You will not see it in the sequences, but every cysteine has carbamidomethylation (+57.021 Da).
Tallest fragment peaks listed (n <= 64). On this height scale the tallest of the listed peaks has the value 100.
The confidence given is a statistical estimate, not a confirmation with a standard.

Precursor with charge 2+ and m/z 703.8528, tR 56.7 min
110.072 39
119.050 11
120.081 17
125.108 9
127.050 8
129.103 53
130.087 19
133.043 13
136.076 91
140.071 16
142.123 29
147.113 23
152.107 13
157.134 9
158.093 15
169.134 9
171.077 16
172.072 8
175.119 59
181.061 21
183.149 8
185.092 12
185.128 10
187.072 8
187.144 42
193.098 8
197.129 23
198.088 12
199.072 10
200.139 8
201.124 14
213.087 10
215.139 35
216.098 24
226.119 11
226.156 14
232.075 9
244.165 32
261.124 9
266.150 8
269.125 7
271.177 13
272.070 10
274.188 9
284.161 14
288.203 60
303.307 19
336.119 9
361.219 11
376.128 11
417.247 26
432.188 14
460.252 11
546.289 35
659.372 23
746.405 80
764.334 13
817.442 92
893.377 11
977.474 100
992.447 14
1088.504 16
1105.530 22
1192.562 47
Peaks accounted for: imm C(cam) = 133.043 | y1-NH3 = 158.093 | y1 = 175.119 | a2 = 187.144 | b2-H2O = 197.129 | int. SQ-H2O = 198.088 | int. SL = 201.124 | b2 = 215.139 | int. SQ = 216.098 | int. CA = 232.075 | y2-NH3 = 271.177 | b3-H2O = 284.161 | y2 = 288.203 | int. SQC = 376.128 | y3 = 417.247 | int. CASL = 432.188 | y4 = 546.289 | y5 = 659.372 | y6 = 746.405 | y7 = 817.442 | y8 = 977.474 | y9-NH3 = 1088.504 | y9 = 1105.530 | y10 = 1192.562
Top candidate: LTSQCASLEELR
ID confidence: almost certain
Competing matches: none
Elemental formula: C57H99N17O22S | Mass error: +2.8 ppm | Share of listed intensity explained: 55% | Bond coverage: 10 of 11 | Source protein: Protein adenylyltransferase SelO, mitochondrial (Selenoo, Q9DBC0) | Protein's organism: Mus musculus | Residues the ladder does not order: L1-T2

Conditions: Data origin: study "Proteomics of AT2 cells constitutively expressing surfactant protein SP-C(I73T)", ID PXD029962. Derived from Mus musculus. Sample details: strain: C57BL/6J; material: isolated lung alveolar type 2 cells; genotype: wild type (WT/CreERT). Enzyme used for proteolysis: trypsin. The spectra come from Q Exactive HF, and fragmentation was by HCD.